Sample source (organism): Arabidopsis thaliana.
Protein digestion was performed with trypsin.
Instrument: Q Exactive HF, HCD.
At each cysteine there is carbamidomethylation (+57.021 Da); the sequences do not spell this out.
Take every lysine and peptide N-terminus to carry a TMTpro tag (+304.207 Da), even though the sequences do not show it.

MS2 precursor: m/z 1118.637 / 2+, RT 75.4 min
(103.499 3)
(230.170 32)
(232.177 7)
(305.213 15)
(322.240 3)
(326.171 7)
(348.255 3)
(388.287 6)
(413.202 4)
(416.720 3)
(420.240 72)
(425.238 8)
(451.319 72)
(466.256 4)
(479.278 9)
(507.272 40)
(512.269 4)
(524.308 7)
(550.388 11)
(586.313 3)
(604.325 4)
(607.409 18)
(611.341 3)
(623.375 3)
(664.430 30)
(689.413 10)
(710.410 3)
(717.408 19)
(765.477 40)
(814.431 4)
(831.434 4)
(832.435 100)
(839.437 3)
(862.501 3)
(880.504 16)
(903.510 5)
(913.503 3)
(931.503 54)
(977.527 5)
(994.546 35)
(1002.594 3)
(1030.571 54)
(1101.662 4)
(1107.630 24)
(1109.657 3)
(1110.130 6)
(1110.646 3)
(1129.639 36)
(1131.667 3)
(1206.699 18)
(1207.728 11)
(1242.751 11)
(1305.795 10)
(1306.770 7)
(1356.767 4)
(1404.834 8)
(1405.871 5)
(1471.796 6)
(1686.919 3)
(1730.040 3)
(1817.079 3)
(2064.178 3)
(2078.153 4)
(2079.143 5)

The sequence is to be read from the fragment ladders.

With m/z 1118.637 and charge 2+, the precursor has a neutral mass of 2235.259 Da.

y series from the C-terminal end, starting value H2O + H+ (19.018):
y1 451.319: +432.301 = K(+304.21)
y2 550.388: +99.069 = V
y3 607.409: +57.021 = G
y4 664.430: +57.021 = G
y5 765.477: +101.047 = T
y6 880.504: +115.027 = D
y7 994.546: +114.042 = N
y8 1107.630: +113.084 = L/I
y9 1206.699: +99.069 = V
y11 1404.834: +198.135 = possibly V + V
From the final y ion to the whole peptide (MH+): 831.43 = a gap of unknown composition

b series, read from the N-terminus, beginning at a proton (1.007):
b1 420.240: +419.233 = D with the terminal +304.21
b2 507.272: +87.032 = S
b3 604.325: +97.053 = P
b4 717.408: +113.083 = L/I
b5 832.435: +115.027 = D
b6 931.503: +99.068 = V
b7 1030.571: +99.068 = V
b8 1129.639: +99.068 = V
b10 1356.767: +227.128 = tentatively A + R, or L/I + N, or Q + V, order unknown
b11 1471.796: +115.029 = D

The match is the peptide DSPLDVVVINDTGGVK. Its calculated mass is 2235.261 Da. These steps cannot tell L from I.

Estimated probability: 99%
Identified fragments: tag ion = 305.21; internal PLD = 326.17; internal SPLD = 413.20; b1 = 420.24; internal PLDV = 425.24; y1 = 451.32; a2 = 479.28; b2 = 507.27; internal PLDVV = 524.31; y2 = 550.39; b3-H2O = 586.31; b3 = 604.33; y3 = 607.41; internal PLDVVV = 623.38; y4 = 664.43; a4 = 689.41; b4 = 717.41; y5 = 765.48; b5-H2O = 814.43; b5 = 832.44; y6-H2O = 862.50; y6 = 880.50; a6 = 903.51; b6 = 931.50; y7-NH3 = 977.53; y7 = 994.55; b7 = 1030.57; y8 = 1107.63; prec-NH3²⁺ = 1110.13; b8 = 1129.64; y9 = 1206.70; b10 = 1356.77; y11 = 1404.83; b11 = 1471.80